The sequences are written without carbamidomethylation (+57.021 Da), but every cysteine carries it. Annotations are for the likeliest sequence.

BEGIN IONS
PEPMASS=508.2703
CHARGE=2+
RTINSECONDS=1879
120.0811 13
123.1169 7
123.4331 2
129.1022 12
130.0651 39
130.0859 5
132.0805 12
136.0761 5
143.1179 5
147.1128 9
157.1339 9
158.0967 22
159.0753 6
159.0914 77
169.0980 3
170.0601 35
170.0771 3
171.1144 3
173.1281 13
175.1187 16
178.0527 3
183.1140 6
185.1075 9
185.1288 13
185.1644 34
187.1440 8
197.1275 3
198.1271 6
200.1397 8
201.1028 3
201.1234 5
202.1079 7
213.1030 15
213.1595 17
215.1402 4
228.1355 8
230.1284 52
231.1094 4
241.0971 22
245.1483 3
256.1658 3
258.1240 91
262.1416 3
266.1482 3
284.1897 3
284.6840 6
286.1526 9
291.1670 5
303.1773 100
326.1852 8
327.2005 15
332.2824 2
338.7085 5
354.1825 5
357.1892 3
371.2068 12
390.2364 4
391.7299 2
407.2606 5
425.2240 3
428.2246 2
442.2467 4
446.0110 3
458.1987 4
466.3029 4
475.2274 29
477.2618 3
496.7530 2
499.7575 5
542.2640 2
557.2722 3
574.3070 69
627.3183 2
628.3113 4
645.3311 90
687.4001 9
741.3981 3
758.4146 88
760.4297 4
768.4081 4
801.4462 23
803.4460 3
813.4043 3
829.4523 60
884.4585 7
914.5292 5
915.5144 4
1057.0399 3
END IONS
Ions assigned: y1+ +R (175.1187) | y2+ +Q (303.1773) | y4+ +GD (475.2274) | y6+ +AV (645.3311) | y7+ +I (758.4146) | y8+ +A (829.4523) | b2+ +WA (258.1240) | b3+ +I (371.2068) | b4+ +A (442.2467) | y2-NH3+ (286.1526) | y4-NH3+ (458.1987) | y5-NH3+ (557.2722) | y6-H2O+ (627.3183) | a2+ (230.1284) | precursor-NH3++ (499.7575) | int AV-CO (143.1179) | int AI-CO (157.1339) | int AV (171.1144) | int AI (185.1288) | int AVG (228.1355) | int AIA (256.1658) | imm. W (159.0914)
Hits: {"WAIAVGDQR": "99%"}
Mods: none | Calculated mass: 1014.5247 Da | Explained intensity: 55% | Backbone bonds with an ion: 7 of 8 | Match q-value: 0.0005 | Precursor neutral mass: 1014.526 Da | Residues whose order the peaks leave open: G6-D7

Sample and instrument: The study's record names Escherichia coli and Saccharomyces cerevisiae. Sample conditions: material: recombinant Trx-Pol32 RBM (aa 248-264) fusion protein expressed in E. coli; treatment: in vitro kinase reaction with TAP-tagged Cdc7. Digest: trypsin. Instrument: Orbitrap Exploris 480, HCD.